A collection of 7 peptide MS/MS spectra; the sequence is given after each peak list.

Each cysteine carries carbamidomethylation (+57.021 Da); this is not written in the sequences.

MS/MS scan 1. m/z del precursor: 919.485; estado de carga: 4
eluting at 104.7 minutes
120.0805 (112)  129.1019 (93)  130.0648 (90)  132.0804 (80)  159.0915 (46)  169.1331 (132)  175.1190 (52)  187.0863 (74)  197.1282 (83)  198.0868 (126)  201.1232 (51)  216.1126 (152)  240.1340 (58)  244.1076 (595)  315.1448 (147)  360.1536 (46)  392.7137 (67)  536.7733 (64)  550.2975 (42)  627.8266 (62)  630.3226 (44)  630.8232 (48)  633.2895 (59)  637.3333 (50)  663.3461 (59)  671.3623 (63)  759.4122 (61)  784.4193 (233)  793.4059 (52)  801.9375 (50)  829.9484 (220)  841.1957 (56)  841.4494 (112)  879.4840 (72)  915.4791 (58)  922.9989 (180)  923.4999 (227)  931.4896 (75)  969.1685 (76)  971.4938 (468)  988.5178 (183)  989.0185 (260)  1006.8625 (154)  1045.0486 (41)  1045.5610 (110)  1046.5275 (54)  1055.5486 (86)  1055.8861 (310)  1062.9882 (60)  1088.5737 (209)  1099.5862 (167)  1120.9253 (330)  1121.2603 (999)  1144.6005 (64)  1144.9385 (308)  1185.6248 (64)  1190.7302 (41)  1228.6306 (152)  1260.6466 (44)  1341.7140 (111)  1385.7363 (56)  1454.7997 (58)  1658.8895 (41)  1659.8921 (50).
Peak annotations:
175.1190	y1+
759.4122	y6+
971.4938	y8+
1099.5862	y9+
550.2975	y9++
1228.6306	y10+
1341.7140	y11+
671.3623	y11++
1454.7997	y12+
1658.8895	y14+
829.9484	y14++
879.4840	y15++
922.9989	y16++
988.5178	y17++
1088.5737	y19++
1055.5486	y27+++
1120.9253	y29+++
1144.6005	y30+++
244.1076	b2+
315.1448	b3+
216.1126	a2+
169.1331	internal PV-CO
197.1282	internal PV
201.1232	internal SI
120.0805	imm F
159.0915	imm W
923.4999	y16++ M+1
989.0185	y17++ M+1
1055.8861	y27+++ M+1
1121.2603	y29+++ M+1
1659.8921	y14+ M+1
Potential peptides: {"GWAPVFLDREQSISLMSVGFLLEKPDEAVVWR": "99%"}
Elemental formula: C170H260N42O47S
Calculated monoisotopic mass: 3673.8967 Da
Intensity explained: 68%
Bonds covered: 15 of 31
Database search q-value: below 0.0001
Precursor neutral mass: 3673.911 Da

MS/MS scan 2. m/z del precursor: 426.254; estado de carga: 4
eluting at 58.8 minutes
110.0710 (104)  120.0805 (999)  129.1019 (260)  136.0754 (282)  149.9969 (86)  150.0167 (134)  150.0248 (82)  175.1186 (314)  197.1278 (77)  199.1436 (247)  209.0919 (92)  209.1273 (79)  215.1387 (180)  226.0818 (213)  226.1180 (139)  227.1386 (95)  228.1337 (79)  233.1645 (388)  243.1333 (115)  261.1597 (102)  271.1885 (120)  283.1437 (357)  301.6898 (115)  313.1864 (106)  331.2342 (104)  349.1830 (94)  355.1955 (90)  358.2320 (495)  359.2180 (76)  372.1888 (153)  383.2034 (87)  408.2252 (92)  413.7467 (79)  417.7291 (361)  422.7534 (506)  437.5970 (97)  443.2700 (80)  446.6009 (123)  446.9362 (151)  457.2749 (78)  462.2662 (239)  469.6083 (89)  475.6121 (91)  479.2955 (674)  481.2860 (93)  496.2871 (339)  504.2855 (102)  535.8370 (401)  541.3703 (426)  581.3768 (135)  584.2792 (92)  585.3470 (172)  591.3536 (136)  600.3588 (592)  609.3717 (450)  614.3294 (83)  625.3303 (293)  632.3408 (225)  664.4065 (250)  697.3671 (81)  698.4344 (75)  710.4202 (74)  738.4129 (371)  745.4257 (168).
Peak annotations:
175.1186	y1+
301.6898	y5++
358.2320	y6++
422.7534	y7++
479.2955	y8++
535.8370	y9++
600.3588	y10++
664.4065	y11++
443.2700	y11+++
481.2860	y12+++
261.1597	b2+
632.3408	b5+
745.4257	b6+
585.3470	y5-NH3+
698.4344	y6-NH3+
413.7467	y7-H2O++
591.3536	y10-H2O++
614.3294	b5-H2O+
233.1645	a2+
215.1387	internal EI-CO
228.1337	internal LN
243.1333	internal EI
372.1888	internal NKE
120.0805	imm F
Potential peptides: {"FLNKEILELSALRR": "99%"}
Elemental formula: C77H132N22O21
Calculated monoisotopic mass: 1700.9937 Da
Intensity explained: 49%
Bonds covered: 9 of 13
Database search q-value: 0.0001
Precursor neutral mass: 1700.987 Da

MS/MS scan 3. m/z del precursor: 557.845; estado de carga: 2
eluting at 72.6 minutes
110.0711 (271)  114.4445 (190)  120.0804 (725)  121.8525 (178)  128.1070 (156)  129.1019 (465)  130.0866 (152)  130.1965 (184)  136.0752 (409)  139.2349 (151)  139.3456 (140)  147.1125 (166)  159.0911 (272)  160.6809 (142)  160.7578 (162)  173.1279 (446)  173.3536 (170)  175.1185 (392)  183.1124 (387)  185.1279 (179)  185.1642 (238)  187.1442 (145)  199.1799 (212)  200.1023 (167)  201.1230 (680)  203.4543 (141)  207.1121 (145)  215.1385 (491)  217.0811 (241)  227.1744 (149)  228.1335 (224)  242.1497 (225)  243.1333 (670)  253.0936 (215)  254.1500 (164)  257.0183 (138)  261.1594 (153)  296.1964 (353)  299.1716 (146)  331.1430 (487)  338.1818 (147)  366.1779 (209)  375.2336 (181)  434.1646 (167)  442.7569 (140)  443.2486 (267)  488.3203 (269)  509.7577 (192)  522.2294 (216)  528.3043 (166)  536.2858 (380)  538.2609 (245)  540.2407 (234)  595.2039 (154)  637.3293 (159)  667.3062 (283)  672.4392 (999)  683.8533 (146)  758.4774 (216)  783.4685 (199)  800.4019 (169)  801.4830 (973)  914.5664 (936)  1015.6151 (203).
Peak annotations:
175.1185	y1+
375.2336	y3+
488.3203	y4+
672.4392	y6+
801.4830	y7+
914.5664	y8+
1015.6151	y9+
201.1230	b2+
443.2486	b4+
783.4685	y7-H2O+
183.1124	b2-H2O+
296.1964	b3-H2O+
173.1279	a2+
Potential peptides: {"VTLEIAILSR": "99%"}
Elemental formula: C50H91N13O15
Calculated monoisotopic mass: 1113.6758 Da
Intensity explained: 35%
Bonds covered: 7 of 9
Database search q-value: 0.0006
Precursor neutral mass: 1113.675 Da

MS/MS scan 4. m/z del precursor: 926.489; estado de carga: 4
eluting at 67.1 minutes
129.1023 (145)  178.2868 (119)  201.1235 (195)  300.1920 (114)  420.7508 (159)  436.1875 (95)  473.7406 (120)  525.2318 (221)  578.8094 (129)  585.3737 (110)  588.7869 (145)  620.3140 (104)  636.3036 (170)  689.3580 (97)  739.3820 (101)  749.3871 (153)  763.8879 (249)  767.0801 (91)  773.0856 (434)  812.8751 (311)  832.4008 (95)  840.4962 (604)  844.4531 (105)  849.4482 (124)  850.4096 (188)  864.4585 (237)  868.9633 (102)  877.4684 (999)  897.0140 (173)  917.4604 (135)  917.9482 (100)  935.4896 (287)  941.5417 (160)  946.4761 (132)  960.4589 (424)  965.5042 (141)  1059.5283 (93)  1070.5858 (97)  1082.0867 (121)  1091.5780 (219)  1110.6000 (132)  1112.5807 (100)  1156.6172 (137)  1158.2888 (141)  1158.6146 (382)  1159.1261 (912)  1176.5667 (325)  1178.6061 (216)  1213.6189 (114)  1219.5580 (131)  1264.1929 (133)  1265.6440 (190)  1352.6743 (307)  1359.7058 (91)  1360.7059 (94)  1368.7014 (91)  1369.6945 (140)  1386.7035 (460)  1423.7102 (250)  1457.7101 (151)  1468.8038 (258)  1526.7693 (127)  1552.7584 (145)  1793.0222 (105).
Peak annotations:
585.3737	y5+
840.4962	y8+
420.7508	y8++
941.5417	y9+
1070.5858	y10+
1468.8038	y14+
1793.0222	y17+
897.0140	y17++
1082.0867	y21++
1110.6000	y22++
1159.1261	y23++
773.0856	y23+++
1264.1929	y25++
1158.2888	y35+++
868.9633	y35++++
850.4096	b8+
1176.5667	b12+
588.7869	b12++
1386.7035	b14+
620.3140	b6-H2O+
832.4008	b8-H2O+
1368.7014	b14-H2O+
1423.7102	b29-NH3++
201.1235	internal SL
525.2318	internal PGPTGD
1158.6146	y35+++ M+1
1369.6945	b14-H2O+ M+1
Potential peptides: {"ETPGRPPDPTGAPLPGPTGDPVKPTSLETPSAPLLSR": "90%"}
Elemental formula: C163H264N44O54
Calculated monoisotopic mass: 3701.9265 Da
Intensity explained: 48%
Bonds covered: 12 of 36
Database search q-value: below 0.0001
Precursor neutral mass: 3701.927 Da

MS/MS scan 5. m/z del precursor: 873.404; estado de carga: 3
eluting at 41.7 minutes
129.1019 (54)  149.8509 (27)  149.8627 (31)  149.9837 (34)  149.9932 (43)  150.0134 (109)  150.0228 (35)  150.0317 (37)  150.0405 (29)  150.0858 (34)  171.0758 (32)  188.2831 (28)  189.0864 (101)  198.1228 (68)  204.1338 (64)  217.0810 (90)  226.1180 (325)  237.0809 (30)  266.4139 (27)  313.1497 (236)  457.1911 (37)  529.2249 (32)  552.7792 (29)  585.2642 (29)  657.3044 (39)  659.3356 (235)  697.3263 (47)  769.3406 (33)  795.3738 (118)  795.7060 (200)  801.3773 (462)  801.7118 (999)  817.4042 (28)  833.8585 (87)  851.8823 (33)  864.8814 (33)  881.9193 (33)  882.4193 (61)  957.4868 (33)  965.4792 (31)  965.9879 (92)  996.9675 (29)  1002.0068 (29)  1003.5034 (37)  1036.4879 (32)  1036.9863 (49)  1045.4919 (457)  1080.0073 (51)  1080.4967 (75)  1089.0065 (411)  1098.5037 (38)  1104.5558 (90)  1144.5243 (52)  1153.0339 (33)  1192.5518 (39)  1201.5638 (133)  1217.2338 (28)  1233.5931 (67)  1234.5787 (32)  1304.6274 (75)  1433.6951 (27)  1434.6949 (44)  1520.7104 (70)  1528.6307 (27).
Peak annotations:
204.1338	y2+
659.3356	y6+
1003.5034	y9+
1104.5558	y10+
552.7792	y10++
1233.5931	y11+
1304.6274	y12+
1520.7104	y14+
817.4042	y15++
881.9193	y16++
996.9675	y18++
1045.4919	y19++
1089.0065	y20++
1153.0339	y21++
1201.5638	y22++
801.3773	y22+++
217.0810	b2+
529.2249	b5+
1098.5037	b10+
129.1019	y1-H2O+
1036.4879	y19-H2O++
1036.9863	y19-NH3++
1080.0073	y20-H2O++
1144.5243	y21-NH3++
1192.5518	y22-H2O++
189.0864	a2+
313.1497	internal PQS
457.1911	internal PTEE
657.3044	internal PTEELS
801.7118	y22+++ M+1
882.4193	y16++ M+1
Potential peptides: {"SEPQSPTEELSEAETESKPQTEGK": "99%"}
Elemental formula: C107H172N28O48
Calculated monoisotopic mass: 2617.1879 Da
Intensity explained: 69%
Bonds covered: 14 of 23
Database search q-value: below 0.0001
Precursor neutral mass: 2617.190 Da

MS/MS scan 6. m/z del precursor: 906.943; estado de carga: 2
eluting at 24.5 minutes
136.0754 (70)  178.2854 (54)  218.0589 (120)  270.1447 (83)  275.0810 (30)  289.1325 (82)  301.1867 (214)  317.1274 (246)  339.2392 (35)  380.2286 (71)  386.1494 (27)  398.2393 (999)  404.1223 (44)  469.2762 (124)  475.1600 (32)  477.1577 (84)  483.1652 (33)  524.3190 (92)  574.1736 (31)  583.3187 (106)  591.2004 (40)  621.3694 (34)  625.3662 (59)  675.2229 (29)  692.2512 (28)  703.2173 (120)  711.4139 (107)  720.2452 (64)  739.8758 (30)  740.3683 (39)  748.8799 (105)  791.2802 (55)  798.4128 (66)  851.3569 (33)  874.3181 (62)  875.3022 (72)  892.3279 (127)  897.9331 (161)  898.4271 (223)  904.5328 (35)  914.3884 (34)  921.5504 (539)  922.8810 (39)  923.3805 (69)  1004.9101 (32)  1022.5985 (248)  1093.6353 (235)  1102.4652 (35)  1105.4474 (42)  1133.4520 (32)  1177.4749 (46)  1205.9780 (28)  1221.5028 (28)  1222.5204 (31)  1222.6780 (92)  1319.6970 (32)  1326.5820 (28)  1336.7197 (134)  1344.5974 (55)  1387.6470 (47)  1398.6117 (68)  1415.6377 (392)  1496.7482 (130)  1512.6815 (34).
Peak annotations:
301.1867	y3+
398.2393	y4+
469.2762	y5+
583.3187	y6+
711.4139	y7+
921.5504	y9+
1022.5985	y10+
1093.6353	y11+
1222.6780	y12+
1336.7197	y13+
1496.7482	y14+
748.8799	y14++
798.4128	y15++
218.0589	b2+
317.1274	b3+
477.1577	b4+
591.2004	b5+
720.2452	b6+
791.2802	b7+
892.3279	b8+
1102.4652	b10+
1344.5974	b12+
1415.6377	b13+
1512.6815	b14+
380.2286	y4-H2O+
1319.6970	y13-NH3+
739.8758	y14-H2O++
740.3683	y14-NH3++
574.1736	b5-NH3+
703.2173	b6-NH3+
874.3181	b8-H2O+
875.3022	b8-NH3+
1326.5820	b12-H2O+
1398.6117	b13-NH3+
289.1325	a3+
692.2512	a6+
1387.6470	a13+
897.9331	precursor-H2O++
898.4271	precursor-NH3++
270.1447	internal ATP
275.0810	internal CN
339.2392	internal PIK
404.1223	internal CNE
475.1600	internal CNEA
524.3190	internal PIKNA
621.3694	internal PIKNAP
Potential peptides: {"CGVCNEATPIKNAPPGK": "99%"}
Elemental formula: C75H125N23O25S2
Calculated monoisotopic mass: 1811.8658 Da
Intensity explained: 89%
Bonds covered: 12 of 16
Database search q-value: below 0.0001
Precursor neutral mass: 1811.871 Da

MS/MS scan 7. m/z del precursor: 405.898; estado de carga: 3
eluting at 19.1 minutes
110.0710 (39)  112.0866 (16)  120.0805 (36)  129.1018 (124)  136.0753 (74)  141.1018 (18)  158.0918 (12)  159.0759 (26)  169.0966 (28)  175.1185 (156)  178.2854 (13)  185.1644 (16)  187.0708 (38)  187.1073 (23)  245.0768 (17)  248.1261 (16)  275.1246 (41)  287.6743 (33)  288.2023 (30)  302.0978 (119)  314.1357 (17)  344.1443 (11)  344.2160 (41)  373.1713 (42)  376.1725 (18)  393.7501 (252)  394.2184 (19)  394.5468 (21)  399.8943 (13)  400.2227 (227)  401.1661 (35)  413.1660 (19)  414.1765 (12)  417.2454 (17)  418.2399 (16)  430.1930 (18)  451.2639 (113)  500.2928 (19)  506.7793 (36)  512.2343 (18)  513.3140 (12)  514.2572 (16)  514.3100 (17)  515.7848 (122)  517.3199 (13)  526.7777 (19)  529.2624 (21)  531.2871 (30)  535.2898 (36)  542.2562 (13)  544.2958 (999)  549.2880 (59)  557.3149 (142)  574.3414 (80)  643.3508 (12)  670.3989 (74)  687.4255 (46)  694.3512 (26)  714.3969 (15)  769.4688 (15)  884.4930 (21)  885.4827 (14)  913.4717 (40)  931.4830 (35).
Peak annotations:
175.1185	y1+
517.3199	y4+
574.3414	y5+
287.6743	y5++
687.4255	y6+
344.2160	y6++
393.7501	y7++
451.2639	y8++
515.7848	y9++
544.2958	y10++
430.1930	b4+
529.2624	b5+
158.0918	y1-NH3+
500.2928	y4-NH3+
557.3149	y5-NH3+
670.3989	y6-NH3+
769.4688	y7-NH3+
884.4930	y8-NH3+
506.7793	y9-H2O++
535.2898	y10-H2O++
169.0966	b2-NH3+
413.1660	b4-NH3+
512.2343	b5-NH3+
399.8943	precursor-H2O+++
400.2227	precursor-NH3+++
159.0759	internal GE-CO
187.0708	internal GE
187.1073	internal SV
245.0768	internal ED
302.0978	internal GED
344.1443	internal EDV
401.1661	internal GEDV
112.0866	imm R-NH3
Potential peptides: {"KGEDVLGSVRR": "99%"}
Elemental formula: C50H90N18O17
Calculated monoisotopic mass: 1214.6731 Da
Intensity explained: 76%
Bonds covered: 8 of 10
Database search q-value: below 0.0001
Precursor neutral mass: 1214.672 Da

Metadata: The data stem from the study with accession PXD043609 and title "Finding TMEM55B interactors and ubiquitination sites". Sampled organism(s): Homo sapiens. The study asks how the lysosomal protein TMEM55B coordinates cellular responses to oxidative stress. GFP-tagged TMEM55B (wild type or the PPXY-motif mutant P66A) was immunoprecipitated from U2OS cells treated with or without sodium arsenite, and the interactors and ubiquitination sites of TMEM55B were identified by mass spectrometry. Experimental condition: strain: U2OS; material: cells; genotype: overexpression of TMEM55B-GFP; extract: GFP immunoprecipitation, gel bands. Peptides were produced with trypsin as the protease. Acquisition details: instrument Orbitrap Fusion Lumos, fragmentation HCD.